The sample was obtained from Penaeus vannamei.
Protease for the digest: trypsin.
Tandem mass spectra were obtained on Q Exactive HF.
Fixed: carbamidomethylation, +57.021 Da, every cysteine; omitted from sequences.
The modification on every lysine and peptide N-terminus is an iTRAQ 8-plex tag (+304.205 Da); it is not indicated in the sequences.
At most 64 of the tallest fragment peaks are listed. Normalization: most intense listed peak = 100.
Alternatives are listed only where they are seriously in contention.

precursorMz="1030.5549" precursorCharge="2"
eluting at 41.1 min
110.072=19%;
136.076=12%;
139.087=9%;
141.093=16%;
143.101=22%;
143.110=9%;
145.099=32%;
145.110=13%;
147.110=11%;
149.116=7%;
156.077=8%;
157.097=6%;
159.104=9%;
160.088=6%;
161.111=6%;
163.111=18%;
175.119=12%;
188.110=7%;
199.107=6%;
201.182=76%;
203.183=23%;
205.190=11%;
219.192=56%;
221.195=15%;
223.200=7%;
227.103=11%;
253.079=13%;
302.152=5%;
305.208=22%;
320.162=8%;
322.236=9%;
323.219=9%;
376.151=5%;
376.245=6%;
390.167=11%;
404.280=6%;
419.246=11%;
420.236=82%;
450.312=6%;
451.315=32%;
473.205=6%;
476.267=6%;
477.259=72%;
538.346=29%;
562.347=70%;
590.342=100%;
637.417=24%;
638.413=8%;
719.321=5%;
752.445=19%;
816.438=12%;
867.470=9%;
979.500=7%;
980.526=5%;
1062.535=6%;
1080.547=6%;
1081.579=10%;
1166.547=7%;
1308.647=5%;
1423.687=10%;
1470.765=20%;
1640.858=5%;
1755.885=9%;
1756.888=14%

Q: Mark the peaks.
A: 451.315 -> y1; 538.346 -> y2; 637.417 -> y3; 752.445 -> y4; 867.470 -> y5; 1470.765 -> y10; 1640.858 -> y12; 420.236 -> b1; 477.259 -> b2; 590.342 -> b3; 816.438 -> b5; 979.500 -> b6; 1080.547 -> b7; 1308.647 -> b9; 1423.687 -> b10; 1062.535 -> b7-H2O; 562.347 -> a3; 199.107 -> internal PE-CO; 227.103 -> internal PE; 390.167 -> internal PEY; 719.321 -> internal PEYTLD; 136.076 -> Y immonium

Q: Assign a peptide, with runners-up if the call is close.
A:
* DGLPEYTLDDVSK (prob. 0.99)

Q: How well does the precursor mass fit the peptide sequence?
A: theoretical_mz=1030.5540; error=+0.9 ppm.

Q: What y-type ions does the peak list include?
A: y1, y2, y3, y4, y5, y10 and y12.

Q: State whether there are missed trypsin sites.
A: No missed cleavages.